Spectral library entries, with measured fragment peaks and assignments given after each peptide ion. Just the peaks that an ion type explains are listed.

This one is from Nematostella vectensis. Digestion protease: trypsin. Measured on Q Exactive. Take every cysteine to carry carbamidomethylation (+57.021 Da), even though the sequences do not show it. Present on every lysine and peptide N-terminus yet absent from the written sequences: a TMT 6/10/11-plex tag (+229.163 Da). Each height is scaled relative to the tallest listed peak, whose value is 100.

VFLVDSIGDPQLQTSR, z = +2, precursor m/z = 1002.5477
<101.070, 2> = immonium Q
<112.086, 2> = immonium R-NH3
<120.080, 4> = immonium F
<158.091, 3> = y1-NH3
<175.117, 11> = y1
<226.116, 8> = internal PQ
<230.167, 54> = intact tag
<261.156, 2> = internal FL
<301.240, 20> = a1
<329.235, 30> = b1
<339.198, 2> = internal PQL
<346.168, 2> = y3-NH3
<363.194, 2> = y3
<448.306, 4> = a2
<467.255, 2> = internal PQLQ
<476.301, 25> = b2
<491.253, 3> = y4
<549.281, 2> = y10-NH3^2
<561.389, 5> = a3
<589.384, 21> = b3
<604.334, 2> = y5
<688.452, 11> = b4
<803.476, 20> = b5
<811.433, 3> = y7-H2O
<829.442, 100> = y7
<890.507, 5> = b6
<985.580, 2> = b7-H2O
<1060.607, 2> = b8
<1175.636, 15> = b9
<1201.602, 8> = y11
<1316.626, 5> = y12
<1415.695, 2> = y13
<1675.854, 2> = y15
Match confidence: high

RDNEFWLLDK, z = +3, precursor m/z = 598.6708
<102.055, 13> = immonium E
<120.081, 49> = immonium F
<159.091, 94> = immonium W
<230.169, 72> = intact tag
<251.152, 24> = b2^2
<308.173, 9> = b3^2
<376.274, 100> = y1
<491.301, 66> = y2
<501.296, 5> = b2
<604.384, 93> = y3
<652.351, 6> = b8^2
<709.866, 5> = b9^2
<716.387, 36> = a4
<717.469, 47> = y4
<727.354, 16> = b4-NH3
<744.381, 69> = b4
<863.454, 60> = a5
<874.422, 19> = b5-NH3
<891.448, 67> = b5
<903.546, 7> = y5
<1049.532, 96> = a6
<1060.496, 7> = b6-NH3
<1077.529, 65> = b6
<1162.609, 8> = a7
<1190.612, 47> = b7
Match confidence: high